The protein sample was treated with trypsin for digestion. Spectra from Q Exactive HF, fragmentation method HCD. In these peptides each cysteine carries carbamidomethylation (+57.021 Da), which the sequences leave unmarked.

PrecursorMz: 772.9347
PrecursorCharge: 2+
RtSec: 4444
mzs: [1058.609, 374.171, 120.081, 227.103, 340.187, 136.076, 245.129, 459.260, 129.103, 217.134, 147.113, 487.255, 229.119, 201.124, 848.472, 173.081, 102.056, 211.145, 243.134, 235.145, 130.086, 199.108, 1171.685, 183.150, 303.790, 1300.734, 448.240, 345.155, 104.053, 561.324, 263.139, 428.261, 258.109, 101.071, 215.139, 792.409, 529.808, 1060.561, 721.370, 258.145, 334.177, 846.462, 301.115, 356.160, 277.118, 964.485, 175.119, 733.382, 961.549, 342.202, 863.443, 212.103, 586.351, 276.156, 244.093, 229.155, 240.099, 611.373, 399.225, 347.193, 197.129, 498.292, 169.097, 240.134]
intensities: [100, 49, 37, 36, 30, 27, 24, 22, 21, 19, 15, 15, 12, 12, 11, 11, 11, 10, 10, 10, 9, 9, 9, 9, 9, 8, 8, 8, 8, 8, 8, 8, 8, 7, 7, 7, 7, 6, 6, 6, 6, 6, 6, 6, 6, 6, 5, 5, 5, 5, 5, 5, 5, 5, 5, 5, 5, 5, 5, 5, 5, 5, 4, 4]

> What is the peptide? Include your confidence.
FPELPLSTVLTAEK (very high)

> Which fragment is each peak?
102.056 [Imm-E] | 120.081 [Imm-F] | 129.103 [y1-H2O+] | 130.086 [y1-NH3+] | 147.113 [y1+] | 183.150 [int(LP-CO)] | 197.129 [int(LT-H2O)] | 199.108 [int(PE-CO)] | 201.124 [int(LS)] | 211.145 [int(LP)] | 215.139 [int(LT)] | 217.134 [a2+] | 227.103 [int(PE)] | 243.134 [int(EL)] | 245.129 [b2+] | 258.145 [y2-H2O+] | 276.156 [y2+] | 340.187 [int(PEL)] | 347.193 [y3+] | 356.160 [b3-H2O+] | 374.171 [b3+] | 399.225 [int(PLST)] | 448.240 [y4+] | 459.260 [a4+] | 487.255 [b4+] | 498.292 [int(PLSTV)] | 529.808 [y10++] | 561.324 [y5+] | 586.351 [y11++] | 611.373 [int(PLSTVL)] | 848.472 [y8+] | 961.549 [y9+] | 1058.609 [y10+] | 1171.685 [y11+] | 1300.734 [y12+]

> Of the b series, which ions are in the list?
b2, b3 and b4.

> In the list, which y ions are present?
y1, y2, y3, y4, y5, y8, y9, y10, y11 and y12.